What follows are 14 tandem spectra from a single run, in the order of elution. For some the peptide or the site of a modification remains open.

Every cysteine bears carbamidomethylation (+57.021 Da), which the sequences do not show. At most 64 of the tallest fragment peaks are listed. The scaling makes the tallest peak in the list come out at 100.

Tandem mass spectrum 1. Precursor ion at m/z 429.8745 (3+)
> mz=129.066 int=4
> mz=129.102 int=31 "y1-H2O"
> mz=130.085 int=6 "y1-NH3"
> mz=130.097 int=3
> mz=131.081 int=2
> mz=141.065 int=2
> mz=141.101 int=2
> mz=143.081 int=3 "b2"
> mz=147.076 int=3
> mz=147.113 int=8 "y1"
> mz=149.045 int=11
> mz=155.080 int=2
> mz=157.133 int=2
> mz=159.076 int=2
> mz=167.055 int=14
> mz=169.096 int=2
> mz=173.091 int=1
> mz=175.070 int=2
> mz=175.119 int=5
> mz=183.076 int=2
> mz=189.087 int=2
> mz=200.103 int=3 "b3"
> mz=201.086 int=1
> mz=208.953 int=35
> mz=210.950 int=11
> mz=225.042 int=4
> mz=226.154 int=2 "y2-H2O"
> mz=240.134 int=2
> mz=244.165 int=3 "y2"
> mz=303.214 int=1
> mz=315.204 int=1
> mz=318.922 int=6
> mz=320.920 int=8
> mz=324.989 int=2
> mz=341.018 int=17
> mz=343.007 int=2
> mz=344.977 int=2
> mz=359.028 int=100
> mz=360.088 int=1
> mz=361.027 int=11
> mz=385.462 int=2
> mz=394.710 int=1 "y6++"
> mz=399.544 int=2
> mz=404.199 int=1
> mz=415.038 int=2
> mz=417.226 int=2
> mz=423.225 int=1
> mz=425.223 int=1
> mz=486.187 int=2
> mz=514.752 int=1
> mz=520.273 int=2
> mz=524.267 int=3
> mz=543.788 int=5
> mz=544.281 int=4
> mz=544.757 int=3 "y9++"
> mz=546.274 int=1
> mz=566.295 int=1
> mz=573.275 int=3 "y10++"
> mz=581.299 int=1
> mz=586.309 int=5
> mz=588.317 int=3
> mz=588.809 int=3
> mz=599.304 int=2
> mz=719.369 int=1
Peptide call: AAGQGDMRQEPK
ID confidence: 90%
Other possibilities: n/a
Modified residues: none; Calculated mass: 1286.6037 Da; Bonds covered: 5 of 11

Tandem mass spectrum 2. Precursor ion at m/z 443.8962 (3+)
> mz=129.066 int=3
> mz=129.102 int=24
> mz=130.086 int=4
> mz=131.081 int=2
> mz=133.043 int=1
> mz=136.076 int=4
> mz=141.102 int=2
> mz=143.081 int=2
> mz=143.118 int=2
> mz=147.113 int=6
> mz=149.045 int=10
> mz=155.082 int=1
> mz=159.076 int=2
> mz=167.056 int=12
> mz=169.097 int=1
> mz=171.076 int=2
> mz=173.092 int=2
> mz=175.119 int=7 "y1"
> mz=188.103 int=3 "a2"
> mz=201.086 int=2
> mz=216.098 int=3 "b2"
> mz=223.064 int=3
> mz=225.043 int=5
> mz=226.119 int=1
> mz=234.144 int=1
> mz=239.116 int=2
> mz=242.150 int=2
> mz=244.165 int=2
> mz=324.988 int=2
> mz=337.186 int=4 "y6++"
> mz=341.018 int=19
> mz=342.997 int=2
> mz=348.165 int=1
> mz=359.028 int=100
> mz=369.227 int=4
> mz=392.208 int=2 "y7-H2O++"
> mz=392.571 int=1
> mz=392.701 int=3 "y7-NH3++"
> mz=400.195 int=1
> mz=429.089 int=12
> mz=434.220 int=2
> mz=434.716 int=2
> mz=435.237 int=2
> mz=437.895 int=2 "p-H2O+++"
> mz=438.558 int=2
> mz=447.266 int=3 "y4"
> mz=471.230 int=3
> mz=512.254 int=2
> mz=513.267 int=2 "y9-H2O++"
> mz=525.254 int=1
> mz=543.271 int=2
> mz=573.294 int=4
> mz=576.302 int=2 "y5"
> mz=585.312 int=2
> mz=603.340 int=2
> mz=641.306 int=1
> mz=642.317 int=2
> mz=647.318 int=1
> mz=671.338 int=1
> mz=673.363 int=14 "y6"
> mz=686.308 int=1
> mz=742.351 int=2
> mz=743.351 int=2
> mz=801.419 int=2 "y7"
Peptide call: NTAELQPESGKR
ID confidence: 90%
Other possibilities: n/a
Modified residues: none; Calculated mass: 1328.6684 Da; Bonds covered: 6 of 11
Looks chimeric with: RDQALTEEHAR (3+), giving b3 400.195, b4 471.230, y4 512.254, y6 742.351

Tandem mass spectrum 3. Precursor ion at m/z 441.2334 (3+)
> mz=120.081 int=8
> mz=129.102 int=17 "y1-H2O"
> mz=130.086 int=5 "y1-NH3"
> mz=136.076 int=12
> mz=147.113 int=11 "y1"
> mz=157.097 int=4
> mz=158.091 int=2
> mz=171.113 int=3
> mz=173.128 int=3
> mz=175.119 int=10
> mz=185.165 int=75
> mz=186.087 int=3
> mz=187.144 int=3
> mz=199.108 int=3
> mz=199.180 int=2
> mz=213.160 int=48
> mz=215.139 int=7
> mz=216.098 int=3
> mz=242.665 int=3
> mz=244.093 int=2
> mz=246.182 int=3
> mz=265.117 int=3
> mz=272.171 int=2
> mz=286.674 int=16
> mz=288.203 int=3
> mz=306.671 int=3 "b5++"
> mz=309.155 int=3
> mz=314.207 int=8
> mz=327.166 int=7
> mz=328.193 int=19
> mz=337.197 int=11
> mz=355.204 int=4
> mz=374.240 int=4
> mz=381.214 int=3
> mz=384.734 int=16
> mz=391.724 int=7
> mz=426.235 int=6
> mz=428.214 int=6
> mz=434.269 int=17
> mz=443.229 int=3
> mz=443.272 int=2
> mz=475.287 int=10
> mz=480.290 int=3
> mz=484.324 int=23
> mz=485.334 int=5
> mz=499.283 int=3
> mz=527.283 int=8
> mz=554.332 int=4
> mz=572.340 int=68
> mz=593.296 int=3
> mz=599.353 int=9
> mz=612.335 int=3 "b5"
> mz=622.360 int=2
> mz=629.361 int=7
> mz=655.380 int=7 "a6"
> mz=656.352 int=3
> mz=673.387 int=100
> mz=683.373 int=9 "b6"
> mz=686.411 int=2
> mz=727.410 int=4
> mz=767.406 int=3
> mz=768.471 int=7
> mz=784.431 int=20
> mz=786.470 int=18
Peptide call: KEEKPAEEHPK
ID confidence: 35%
Other possibilities: other (65%)

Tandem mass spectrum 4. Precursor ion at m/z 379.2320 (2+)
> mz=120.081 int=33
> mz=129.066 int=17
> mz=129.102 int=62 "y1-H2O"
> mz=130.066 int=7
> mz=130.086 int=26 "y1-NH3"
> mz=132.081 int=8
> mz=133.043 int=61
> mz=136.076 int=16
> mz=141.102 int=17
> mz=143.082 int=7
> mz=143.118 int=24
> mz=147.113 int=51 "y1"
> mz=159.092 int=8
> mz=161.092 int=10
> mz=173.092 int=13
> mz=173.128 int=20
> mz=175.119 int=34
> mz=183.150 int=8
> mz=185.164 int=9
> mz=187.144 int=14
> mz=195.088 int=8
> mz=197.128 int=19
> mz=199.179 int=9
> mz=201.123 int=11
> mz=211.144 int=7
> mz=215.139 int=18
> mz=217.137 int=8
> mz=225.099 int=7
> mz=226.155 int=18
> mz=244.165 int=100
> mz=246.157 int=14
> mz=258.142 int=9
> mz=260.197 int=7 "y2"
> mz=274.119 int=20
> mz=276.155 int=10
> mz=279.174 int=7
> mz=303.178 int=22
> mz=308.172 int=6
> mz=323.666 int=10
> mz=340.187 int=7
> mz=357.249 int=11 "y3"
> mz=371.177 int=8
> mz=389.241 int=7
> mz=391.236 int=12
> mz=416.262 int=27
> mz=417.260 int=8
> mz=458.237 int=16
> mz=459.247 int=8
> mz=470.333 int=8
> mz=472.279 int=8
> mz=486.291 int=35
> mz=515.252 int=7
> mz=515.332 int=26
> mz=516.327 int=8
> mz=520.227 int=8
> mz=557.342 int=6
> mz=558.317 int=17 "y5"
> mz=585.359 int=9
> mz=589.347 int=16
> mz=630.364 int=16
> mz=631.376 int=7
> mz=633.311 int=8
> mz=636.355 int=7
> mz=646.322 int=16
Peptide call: KANSPLK
ID confidence: 75%
Other possibilities: other (25%)

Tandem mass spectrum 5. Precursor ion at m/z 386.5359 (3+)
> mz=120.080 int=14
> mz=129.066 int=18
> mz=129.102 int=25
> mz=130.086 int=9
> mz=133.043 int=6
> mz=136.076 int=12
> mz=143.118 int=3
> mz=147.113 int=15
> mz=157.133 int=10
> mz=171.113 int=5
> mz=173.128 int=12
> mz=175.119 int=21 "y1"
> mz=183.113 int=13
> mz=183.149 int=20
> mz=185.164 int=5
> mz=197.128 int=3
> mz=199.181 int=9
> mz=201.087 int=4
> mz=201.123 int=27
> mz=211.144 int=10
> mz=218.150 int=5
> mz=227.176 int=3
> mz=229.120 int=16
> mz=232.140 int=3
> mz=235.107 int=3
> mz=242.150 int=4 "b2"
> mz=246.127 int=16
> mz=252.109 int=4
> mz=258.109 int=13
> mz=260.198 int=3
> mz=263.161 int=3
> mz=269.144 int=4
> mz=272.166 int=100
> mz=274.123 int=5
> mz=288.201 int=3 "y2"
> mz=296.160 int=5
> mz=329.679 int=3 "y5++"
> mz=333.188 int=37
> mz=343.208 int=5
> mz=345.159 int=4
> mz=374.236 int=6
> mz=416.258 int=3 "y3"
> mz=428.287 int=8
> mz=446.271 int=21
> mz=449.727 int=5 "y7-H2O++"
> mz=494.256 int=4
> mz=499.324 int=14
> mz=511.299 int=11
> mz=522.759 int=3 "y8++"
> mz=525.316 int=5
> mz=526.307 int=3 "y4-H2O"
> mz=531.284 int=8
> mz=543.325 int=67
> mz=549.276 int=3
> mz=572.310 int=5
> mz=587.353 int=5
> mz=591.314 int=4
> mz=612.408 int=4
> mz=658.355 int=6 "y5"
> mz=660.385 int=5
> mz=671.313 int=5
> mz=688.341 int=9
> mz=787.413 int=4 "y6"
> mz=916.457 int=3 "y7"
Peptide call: LQEENQQLR
ID confidence: 90%
Other possibilities: n/a
Modified residues: none; Calculated mass: 1156.5836 Da; Bonds covered: 7 of 8

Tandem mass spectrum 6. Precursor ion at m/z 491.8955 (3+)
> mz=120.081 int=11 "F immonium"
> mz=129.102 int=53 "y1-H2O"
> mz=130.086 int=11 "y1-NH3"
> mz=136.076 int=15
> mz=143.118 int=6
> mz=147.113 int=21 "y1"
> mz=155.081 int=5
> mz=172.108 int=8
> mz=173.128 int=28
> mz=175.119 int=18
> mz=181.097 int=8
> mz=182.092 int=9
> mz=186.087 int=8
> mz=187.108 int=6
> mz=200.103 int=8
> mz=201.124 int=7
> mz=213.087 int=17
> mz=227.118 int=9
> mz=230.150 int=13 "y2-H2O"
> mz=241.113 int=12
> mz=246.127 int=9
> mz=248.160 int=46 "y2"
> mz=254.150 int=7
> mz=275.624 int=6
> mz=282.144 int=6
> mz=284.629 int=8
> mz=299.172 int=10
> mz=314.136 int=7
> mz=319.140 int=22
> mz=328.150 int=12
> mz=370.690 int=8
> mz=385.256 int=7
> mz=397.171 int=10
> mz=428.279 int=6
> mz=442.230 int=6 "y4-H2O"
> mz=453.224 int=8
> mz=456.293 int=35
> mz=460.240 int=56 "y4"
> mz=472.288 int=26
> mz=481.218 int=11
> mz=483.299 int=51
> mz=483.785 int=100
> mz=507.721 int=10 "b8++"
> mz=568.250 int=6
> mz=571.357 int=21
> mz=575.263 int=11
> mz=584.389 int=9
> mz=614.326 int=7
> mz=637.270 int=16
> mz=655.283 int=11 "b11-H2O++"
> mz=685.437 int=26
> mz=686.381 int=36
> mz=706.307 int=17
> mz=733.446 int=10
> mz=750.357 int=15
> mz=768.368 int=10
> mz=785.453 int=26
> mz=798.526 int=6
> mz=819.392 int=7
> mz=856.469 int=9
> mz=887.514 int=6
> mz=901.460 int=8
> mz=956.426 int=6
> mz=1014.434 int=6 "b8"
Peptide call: DSNFERHQPDTK
ID confidence: 90%
Other possibilities: n/a
Modified residues: none; Calculated mass: 1472.6644 Da; Bonds covered: 3 of 11

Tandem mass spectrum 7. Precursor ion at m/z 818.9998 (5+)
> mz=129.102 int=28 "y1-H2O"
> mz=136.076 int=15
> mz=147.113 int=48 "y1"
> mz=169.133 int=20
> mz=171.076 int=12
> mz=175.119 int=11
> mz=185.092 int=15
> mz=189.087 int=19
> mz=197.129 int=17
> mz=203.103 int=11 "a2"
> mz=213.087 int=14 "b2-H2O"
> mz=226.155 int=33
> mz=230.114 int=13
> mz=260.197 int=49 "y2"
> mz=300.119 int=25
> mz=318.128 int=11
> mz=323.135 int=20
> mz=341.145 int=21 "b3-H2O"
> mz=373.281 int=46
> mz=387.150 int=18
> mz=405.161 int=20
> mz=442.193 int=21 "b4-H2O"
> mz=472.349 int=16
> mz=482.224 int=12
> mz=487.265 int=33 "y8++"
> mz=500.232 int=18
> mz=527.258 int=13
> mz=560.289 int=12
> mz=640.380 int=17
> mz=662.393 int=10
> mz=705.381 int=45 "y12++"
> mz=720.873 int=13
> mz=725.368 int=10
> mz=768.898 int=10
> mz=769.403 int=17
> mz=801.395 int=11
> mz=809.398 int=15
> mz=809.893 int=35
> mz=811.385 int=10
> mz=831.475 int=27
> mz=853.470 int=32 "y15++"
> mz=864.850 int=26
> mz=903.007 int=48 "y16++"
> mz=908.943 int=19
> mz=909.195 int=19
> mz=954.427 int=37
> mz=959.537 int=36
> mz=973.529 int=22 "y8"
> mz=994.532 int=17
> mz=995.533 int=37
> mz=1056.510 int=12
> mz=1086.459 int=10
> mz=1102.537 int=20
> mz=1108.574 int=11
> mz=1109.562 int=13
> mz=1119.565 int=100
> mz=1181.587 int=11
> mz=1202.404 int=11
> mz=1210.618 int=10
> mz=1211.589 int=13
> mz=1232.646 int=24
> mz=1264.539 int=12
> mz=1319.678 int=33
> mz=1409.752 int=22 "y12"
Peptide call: ETQTPVMAQPKEDEEEDDDVVAPKPPIEPEEEKTLK
ID confidence: 60%
Other possibilities: other (40%)

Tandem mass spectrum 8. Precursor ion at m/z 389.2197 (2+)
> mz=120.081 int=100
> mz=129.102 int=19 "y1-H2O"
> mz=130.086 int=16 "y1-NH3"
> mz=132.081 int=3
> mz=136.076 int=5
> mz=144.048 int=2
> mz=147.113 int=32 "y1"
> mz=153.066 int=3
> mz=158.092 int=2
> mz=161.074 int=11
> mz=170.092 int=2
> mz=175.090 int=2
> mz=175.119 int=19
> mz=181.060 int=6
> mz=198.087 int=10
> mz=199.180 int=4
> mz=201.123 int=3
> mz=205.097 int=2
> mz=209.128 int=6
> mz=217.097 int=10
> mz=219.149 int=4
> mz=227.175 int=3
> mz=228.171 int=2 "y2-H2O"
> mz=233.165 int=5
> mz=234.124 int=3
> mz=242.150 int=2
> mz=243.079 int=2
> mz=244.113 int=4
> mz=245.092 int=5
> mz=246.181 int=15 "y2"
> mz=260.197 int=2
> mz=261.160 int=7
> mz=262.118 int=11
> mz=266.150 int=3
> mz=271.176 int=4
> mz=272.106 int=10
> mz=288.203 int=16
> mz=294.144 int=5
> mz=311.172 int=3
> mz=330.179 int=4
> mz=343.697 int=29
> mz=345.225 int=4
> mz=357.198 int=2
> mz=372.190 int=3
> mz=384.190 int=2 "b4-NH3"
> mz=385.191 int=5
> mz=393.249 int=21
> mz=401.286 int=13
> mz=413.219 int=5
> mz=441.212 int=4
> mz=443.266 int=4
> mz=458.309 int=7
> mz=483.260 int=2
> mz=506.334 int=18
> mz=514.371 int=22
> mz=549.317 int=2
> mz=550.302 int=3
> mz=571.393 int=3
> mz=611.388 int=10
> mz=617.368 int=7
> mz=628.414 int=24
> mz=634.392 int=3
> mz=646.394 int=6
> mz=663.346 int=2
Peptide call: KANSMVK
ID confidence: 55%
Other possibilities: other (45%)

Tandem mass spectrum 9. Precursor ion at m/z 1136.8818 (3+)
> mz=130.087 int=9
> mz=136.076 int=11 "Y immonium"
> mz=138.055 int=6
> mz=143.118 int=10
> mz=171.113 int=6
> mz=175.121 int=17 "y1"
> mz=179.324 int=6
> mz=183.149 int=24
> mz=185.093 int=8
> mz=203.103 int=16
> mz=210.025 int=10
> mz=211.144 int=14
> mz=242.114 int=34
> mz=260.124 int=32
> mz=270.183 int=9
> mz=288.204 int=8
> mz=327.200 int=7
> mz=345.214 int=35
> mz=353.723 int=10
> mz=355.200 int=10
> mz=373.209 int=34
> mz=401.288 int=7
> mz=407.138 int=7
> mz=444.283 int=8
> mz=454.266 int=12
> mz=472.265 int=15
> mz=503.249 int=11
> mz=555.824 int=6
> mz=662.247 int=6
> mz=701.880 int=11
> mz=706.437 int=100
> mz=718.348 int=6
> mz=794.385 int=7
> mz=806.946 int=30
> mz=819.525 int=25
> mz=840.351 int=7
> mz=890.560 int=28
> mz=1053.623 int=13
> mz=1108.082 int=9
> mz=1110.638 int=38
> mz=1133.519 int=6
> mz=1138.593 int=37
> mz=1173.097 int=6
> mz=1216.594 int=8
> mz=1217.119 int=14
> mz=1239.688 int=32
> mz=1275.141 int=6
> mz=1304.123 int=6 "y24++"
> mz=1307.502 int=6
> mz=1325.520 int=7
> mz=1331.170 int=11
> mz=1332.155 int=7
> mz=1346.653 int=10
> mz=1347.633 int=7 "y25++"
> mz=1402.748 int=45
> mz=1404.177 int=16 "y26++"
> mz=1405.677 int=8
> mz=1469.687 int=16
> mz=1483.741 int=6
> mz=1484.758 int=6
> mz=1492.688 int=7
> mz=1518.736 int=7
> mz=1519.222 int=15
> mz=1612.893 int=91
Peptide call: SISTVNLSENSSVVIPPPDYLECLSM(ox)GAAADR
ID confidence: 60%
Other possibilities: other (40%)

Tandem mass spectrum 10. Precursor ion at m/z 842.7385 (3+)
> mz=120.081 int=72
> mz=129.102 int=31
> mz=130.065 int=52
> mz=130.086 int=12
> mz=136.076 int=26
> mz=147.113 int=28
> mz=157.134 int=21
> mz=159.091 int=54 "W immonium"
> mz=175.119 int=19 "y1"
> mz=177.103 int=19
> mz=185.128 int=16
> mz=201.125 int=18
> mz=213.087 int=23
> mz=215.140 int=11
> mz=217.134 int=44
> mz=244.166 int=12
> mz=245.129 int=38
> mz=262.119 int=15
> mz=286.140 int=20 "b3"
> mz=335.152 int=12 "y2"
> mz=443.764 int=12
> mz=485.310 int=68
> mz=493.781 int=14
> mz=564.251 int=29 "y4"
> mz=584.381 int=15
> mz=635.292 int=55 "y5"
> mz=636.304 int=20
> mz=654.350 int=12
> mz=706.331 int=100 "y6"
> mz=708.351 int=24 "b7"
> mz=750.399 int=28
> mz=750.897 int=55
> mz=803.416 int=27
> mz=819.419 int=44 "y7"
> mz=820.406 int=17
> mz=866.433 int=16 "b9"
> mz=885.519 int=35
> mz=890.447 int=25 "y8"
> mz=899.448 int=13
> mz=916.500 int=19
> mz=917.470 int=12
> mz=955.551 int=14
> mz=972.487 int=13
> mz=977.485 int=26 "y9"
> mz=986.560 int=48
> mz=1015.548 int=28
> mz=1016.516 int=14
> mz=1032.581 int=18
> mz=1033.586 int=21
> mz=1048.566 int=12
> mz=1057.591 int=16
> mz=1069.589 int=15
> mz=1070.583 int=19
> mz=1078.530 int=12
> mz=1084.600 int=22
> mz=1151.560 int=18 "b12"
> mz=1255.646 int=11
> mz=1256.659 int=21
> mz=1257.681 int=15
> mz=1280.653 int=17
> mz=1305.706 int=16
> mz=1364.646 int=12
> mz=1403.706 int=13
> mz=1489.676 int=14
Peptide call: GDLPDPIGTGLDPDWSAIAATQCR
ID confidence: 99%
Other possibilities: n/a
Modified residues: only the fixed ones; Calculated mass: 2525.1857 Da; Bonds covered: 12 of 23
Looks chimeric with: ALPFWNEEIVPQIK (2+), giving y1 147.113, b2 185.128, y4 485.310, y5 584.381, y8 955.551, y9 1069.589

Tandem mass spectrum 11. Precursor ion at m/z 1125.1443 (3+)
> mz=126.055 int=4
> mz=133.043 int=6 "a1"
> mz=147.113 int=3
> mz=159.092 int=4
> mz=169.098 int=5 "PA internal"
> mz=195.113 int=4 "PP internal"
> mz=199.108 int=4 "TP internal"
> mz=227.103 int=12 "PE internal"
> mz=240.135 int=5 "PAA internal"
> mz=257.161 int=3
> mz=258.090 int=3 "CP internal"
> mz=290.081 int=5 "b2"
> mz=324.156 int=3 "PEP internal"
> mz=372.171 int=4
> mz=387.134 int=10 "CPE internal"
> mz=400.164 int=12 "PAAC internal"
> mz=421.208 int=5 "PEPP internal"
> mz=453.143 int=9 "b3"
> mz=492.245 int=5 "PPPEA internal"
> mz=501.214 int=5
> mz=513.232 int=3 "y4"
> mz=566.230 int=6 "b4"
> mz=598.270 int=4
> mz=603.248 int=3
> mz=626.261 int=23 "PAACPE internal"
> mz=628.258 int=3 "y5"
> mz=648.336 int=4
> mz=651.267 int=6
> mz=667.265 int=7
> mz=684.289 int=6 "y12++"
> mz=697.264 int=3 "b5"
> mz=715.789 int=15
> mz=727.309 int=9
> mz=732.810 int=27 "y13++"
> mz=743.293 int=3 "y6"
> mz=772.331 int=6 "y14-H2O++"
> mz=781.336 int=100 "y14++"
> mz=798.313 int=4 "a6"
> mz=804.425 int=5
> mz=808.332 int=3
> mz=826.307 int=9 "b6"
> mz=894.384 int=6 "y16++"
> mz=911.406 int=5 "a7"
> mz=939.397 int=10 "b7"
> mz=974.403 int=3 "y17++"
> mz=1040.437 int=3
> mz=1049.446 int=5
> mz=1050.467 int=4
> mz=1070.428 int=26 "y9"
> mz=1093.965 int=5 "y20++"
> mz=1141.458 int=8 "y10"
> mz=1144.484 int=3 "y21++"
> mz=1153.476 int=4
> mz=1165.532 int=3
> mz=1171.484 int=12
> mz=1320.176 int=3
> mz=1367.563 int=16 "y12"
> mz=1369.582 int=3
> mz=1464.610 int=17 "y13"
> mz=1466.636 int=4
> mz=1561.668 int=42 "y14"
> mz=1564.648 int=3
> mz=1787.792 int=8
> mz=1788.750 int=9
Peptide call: CEYLMELM(ox)TPAACPEPPPEAPTEDDHDEL
ID confidence: 90%
Other possibilities: n/a
Modified residues: oxidation on M8; Calculated mass: 3372.3818 Da; Bonds covered: 18 of 28

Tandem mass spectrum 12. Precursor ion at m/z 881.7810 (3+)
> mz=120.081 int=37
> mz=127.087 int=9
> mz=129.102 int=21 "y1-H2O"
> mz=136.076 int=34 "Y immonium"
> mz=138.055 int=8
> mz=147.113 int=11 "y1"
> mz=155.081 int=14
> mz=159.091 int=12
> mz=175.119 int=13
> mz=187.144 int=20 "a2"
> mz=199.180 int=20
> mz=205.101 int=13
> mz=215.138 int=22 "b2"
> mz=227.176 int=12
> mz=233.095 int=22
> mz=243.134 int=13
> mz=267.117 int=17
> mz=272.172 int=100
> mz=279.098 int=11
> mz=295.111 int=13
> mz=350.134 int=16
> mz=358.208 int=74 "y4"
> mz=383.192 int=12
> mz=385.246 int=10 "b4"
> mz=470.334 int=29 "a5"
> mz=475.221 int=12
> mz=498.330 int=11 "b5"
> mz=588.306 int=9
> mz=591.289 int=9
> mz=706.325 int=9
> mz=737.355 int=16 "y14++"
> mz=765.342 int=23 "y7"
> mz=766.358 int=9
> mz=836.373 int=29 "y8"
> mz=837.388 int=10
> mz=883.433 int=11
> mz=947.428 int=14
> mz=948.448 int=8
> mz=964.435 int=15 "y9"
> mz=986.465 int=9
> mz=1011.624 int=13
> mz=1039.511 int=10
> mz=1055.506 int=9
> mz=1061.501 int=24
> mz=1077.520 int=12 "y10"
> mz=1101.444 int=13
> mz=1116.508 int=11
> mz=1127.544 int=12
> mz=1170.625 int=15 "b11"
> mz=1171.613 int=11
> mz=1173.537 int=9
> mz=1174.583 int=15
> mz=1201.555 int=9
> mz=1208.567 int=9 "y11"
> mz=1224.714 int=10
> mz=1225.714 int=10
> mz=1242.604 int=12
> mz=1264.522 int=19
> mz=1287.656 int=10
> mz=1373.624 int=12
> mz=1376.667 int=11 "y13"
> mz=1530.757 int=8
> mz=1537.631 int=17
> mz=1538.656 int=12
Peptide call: TLLGIIDCVQGPPAMLQAYEDPGGK
ID confidence: 99%
Other possibilities: n/a
Modified residues: only the fixed ones; Calculated mass: 2642.3084 Da; Bonds covered: 12 of 24
Looks chimeric with: TMLELINQLDGFDPR (2+), giving y1 175.119, b2 233.095, y2 272.172, b4 475.221, b5 588.306, y5 591.289, y9 1061.501, y10 1174.583

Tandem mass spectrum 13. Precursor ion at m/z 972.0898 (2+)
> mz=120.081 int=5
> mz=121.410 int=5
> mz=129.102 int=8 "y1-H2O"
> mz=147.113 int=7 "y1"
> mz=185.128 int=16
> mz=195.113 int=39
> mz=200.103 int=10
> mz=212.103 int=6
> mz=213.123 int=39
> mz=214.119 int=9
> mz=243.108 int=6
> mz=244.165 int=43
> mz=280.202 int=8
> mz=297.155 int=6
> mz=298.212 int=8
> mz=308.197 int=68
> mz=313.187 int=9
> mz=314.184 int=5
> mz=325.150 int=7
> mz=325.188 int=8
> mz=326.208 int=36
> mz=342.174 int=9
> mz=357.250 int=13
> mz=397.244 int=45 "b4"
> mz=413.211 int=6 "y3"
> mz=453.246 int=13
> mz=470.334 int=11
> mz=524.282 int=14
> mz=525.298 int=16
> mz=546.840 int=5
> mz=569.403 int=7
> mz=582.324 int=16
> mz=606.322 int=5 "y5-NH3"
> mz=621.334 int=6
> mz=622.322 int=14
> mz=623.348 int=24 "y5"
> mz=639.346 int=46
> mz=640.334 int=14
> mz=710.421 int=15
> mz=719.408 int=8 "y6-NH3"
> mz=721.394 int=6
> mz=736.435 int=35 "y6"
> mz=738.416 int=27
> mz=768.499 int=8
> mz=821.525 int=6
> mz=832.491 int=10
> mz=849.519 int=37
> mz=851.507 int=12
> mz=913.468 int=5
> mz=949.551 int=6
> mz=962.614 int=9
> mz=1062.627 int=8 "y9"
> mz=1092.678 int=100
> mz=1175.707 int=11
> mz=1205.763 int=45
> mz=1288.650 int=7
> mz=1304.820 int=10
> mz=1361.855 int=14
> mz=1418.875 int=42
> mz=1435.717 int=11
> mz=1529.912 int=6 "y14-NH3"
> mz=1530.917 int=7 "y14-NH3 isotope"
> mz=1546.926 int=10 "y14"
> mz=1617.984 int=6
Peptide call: TPVVLKATAGLRLLPEHK
ID confidence: 90%
Other possibilities: n/a
Modified residues: none; Calculated mass: 1942.1728 Da; Bonds covered: 6 of 17

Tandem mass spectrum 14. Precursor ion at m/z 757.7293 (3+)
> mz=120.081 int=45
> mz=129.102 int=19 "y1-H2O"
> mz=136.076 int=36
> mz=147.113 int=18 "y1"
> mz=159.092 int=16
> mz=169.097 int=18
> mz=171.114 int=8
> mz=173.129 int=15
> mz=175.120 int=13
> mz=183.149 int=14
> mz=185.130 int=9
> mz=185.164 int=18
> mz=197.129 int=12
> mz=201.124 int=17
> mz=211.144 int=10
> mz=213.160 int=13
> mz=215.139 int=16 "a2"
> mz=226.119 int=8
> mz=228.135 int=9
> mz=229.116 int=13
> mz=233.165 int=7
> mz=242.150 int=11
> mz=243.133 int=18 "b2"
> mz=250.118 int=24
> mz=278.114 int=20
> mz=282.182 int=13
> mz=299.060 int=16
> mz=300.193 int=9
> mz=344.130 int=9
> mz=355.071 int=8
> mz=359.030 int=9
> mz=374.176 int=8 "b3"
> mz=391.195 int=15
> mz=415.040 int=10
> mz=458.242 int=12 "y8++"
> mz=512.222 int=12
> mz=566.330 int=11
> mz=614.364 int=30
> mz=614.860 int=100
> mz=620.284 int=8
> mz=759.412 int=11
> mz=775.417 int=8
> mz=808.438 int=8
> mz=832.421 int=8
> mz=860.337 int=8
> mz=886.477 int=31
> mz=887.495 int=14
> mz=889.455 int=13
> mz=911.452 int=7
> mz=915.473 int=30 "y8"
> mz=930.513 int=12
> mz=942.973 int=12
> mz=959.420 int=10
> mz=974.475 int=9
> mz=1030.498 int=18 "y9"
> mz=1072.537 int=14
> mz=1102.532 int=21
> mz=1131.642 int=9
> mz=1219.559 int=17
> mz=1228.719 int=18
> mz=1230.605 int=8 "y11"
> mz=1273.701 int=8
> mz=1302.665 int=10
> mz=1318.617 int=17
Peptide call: ELMMGVLGPLSIDPNMLNAQK
ID confidence: 90%
Other possibilities: n/a
Modified residues: none; Calculated mass: 2270.1473 Da; Bonds covered: 6 of 20

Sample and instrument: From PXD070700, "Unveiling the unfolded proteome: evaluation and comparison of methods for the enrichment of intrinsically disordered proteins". The analysed material came from Homo sapiens. Sample details: strain: MDA-MB-231; material: cells; health: breast adenocarcinoma; medium: DMEM with 10% fetal bovine serum. Proteins were proteolysed with trypsin. MS/MS on Orbitrap Exploris 240, fragmentation by HCD.